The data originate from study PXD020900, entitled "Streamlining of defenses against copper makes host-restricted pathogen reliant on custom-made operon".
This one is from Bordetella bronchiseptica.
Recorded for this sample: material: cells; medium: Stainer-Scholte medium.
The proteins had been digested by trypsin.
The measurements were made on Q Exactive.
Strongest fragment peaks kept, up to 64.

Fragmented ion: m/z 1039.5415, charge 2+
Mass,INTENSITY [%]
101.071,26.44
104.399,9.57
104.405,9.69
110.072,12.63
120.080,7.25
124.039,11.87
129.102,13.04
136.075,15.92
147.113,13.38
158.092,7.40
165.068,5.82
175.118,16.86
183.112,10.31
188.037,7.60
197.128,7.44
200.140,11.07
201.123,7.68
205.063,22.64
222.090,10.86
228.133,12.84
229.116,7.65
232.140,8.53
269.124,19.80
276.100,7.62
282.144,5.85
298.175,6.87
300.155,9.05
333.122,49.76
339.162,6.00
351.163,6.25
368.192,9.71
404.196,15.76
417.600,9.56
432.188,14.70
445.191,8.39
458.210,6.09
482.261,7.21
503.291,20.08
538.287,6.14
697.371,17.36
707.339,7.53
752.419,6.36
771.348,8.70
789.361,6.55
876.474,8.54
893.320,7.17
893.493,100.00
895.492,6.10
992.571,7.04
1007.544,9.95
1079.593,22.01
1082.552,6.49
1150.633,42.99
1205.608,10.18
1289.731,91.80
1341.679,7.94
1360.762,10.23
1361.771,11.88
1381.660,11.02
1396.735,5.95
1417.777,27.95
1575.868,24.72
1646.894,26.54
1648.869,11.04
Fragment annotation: y1+ +R (175.118), y2+ +G (232.140), y5+ +GTL (503.291), y7+ +GH (697.371), y9+ +PV (893.493), y11+ +SV (1079.593), y13+ +PI (1289.731), y14+ +A (1360.762), y15+ +G (1417.777), y17+ +GT (1575.868), y18+ +A (1646.894), b2+ +GM[Oxidation] (205.063), b3+ +Q (333.122), b4+ +V (432.188), b9+ (789.361), y1-NH3+ (158.092), y9-NH3+ (876.474), b3-CH4SO+ (269.124), b4-CH4SO+ (368.192), b9-H2O+ (771.348), a4+ (404.196), parent-CH4SO++ (1007.544), int. IS-H2O (183.112), int. VP (197.128), int. QV-CO (200.140), int. IS (201.123), int. QV (228.133), int. M[Oxidation]Q (276.100), int. PIS (298.175), Imm-Q (101.071), Imm-H (110.072), y14+ isotope (1361.771)
Ranking:
#1 GM[Oxidation]QVAGTGAPISVPVGHGTLGR, probability 0.99
Calculated monoisotopic mass: 2077.0739 Da
Mass error: -2.6 ppm
Matched intensity: 68%
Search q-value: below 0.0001
Protein match: ATP synthase subunit beta (atpD, Q7WEM9)
Location: 71-92
Organism: Bordetella bronchiseptica
Precursor neutral mass: 2077.068 Da
Order not shown by the fragments: G1-M2, G6-T7, P10-I11, S12-V13, P14-V15, G16-H17, G18-L20